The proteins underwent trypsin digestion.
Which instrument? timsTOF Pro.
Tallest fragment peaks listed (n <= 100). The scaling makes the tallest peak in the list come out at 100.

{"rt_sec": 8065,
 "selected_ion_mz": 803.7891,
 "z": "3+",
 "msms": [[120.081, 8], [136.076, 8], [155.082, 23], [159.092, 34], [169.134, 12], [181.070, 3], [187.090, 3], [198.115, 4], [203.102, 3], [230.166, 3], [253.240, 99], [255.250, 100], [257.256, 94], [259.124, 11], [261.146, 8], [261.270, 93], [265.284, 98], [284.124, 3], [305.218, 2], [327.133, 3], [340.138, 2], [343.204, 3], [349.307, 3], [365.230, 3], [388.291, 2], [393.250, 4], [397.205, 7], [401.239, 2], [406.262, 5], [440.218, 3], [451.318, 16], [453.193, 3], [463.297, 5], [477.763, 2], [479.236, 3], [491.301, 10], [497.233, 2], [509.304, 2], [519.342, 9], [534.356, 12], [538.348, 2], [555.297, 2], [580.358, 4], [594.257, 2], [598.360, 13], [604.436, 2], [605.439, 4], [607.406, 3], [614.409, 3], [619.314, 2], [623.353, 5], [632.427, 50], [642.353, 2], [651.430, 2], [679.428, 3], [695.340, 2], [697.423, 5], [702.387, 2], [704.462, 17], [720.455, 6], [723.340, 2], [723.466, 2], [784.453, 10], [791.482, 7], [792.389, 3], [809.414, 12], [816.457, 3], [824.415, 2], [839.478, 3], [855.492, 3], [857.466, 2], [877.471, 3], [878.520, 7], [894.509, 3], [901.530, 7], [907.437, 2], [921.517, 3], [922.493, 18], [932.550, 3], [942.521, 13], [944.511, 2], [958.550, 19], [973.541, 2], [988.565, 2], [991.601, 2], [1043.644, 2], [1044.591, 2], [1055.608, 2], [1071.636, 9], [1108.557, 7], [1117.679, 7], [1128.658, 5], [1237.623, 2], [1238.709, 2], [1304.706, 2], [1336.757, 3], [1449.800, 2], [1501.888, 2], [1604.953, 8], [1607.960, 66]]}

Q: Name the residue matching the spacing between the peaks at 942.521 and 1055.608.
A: The observed gap, 113.087, agrees with the residue mass of leucine or isoleucine (L/I), 113.084.

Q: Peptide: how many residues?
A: 18 residues long.

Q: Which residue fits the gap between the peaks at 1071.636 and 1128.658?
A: Subtraction gives 57.022, which matches the residue mass of glycine (G) (57.021).

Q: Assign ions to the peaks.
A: y1 +K(+304.21) = 451.318; y2 +M(+15.99) = 598.360; y3 +V = 697.423; y4 +S = 784.453; y5 +A = 855.492; y6 +S = 942.521; y7 +I = 1055.608; b1 +(+304.21)-T = 406.262; b2 +L = 519.342; b3 +I = 632.427; b6 +PGD = 901.530; b7 +G = 958.550; b8 +I = 1071.636; b9 +G = 1128.658; y2-CH4SO = 534.356; y4-CH4SO = 720.455; y6-CH4SO = 878.520; a3 = 604.436; a8 = 1043.644

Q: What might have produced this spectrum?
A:
  (+304.21)-TLIPGDGIGPEISASVM(+15.99)K(+304.21) (confidence 0.99)

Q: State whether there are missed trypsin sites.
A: None present.

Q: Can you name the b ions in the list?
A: b1, b2, b3, b6, b7, b8 and b9.